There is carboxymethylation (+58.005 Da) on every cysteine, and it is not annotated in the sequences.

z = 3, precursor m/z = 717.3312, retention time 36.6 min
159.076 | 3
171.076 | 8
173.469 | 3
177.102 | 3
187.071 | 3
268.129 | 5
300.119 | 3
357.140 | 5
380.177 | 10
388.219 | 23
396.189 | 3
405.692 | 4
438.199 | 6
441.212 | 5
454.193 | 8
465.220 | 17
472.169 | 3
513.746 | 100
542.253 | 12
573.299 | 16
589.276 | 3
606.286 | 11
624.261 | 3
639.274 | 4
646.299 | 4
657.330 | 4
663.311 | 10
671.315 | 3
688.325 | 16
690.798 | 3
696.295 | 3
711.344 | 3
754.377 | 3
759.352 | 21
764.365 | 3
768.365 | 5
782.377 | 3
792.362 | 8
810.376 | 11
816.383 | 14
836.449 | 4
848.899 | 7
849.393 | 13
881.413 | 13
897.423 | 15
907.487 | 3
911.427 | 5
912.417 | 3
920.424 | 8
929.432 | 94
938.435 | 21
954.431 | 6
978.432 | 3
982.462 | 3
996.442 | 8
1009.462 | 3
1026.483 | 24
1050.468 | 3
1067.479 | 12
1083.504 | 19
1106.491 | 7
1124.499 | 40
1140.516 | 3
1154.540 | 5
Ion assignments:
* 159.076 = a2
* 171.076 = P(+15.99)G internal
* 187.071 = b2
* 268.129 = P(+15.99)GP internal
* 300.119 = b3
* 357.140 = b4
* 388.219 = y4
* 396.189 = P(+15.99)GPAG internal
* 438.199 = P(+15.99)GPP(+15.99)G internal
* 454.193 = b5
* 465.220 = y10++
* 513.746 = y11++
* 542.253 = y12++
* 573.299 = y6
* 624.261 = b7
* 688.325 = y7
* 816.383 = y9
* 848.899 = y19++
* 849.393 = y19++ isotope
* 897.423 = y20++
* 911.427 = y10-H2O
* 929.432 = y10
* 978.432 = b11-H2O
* 982.462 = y22++
* 996.442 = b11
* 1009.462 = y11-NH3
* 1026.483 = y11
* 1067.479 = b12
* 1083.504 = y12
* 1106.491 = b13-H2O
* 1124.499 = b13
* 1154.540 = y13
Possible peptides:
1. GEP(+15.99)GPP(+15.99)GPAGFAGPP(+15.99)GADGQP(+15.99)GAK - leaning, 75%
2. another sequence or form - doubtful, 25%

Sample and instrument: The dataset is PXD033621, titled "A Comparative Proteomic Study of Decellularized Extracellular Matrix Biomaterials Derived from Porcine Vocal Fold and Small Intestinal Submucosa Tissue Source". Organism: Sus scrofa. The sample: material: small intestinal submucosa; treatment: decellularized (commercial). Enzymatic digestion was performed using trypsin. The peptides were measured on Orbitrap Fusion.